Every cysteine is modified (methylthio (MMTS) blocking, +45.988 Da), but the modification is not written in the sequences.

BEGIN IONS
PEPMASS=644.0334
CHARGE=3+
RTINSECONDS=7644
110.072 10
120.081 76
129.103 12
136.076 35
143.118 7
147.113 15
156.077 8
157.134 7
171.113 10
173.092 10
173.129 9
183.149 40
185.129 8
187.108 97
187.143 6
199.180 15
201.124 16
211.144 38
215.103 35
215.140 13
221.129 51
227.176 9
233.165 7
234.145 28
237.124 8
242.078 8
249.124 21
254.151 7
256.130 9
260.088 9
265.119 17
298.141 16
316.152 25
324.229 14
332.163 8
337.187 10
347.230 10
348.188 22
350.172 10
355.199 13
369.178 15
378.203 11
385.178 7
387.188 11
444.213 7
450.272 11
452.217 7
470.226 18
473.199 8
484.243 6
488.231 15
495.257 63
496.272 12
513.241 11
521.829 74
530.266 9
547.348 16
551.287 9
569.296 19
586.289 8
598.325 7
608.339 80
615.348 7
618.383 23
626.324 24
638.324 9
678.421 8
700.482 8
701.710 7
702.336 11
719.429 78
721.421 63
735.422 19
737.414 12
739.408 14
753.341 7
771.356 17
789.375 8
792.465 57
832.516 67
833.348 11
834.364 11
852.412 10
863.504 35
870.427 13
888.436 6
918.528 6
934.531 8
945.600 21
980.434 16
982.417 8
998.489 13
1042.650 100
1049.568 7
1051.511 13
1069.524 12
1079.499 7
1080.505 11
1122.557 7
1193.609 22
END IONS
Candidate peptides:
1. DVTATVDSVPLITASILSK | 0.99
Chemical formula: C85H148N20O30
Calculated mass: 1929.0670 Da
Precursor mass error: +5.9 ppm
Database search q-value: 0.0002
Neutral mass: 1929.078 Da
Stretches of unproven order: D1-V2, V6-D7, S15-I16
Peak annotations: 129.10 (y1-H2O), 147.11 (y1), 187.11 (a2), 215.10 (b2), 234.15 (y2), 298.14 (b3-H2O), 316.15 (b3), 324.23 (int. PLI), 347.23 (y3), 369.18 (b4-H2O), 387.19 (b4), 470.23 (b5-H2O), 488.23 (b5), 521.83 (y10++), 547.35 (y5), 569.30 (b6-H2O), 618.38 (y6), 702.34 (b7), 719.43 (y7), 771.36 (b8-H2O), 789.38 (b8), 832.52 (y8), 870.43 (b9-H2O), 888.44 (b9), 945.60 (y9), 1042.65 (y10)

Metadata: Sample: Rattus norvegicus. Sample conditions: strain: BXH6 recombinant inbred; material: liver; genotype: wild type. Protease: trypsin. Fragmentation was carried out by HCD, with Orbitrap Exploris 480 as the instrument.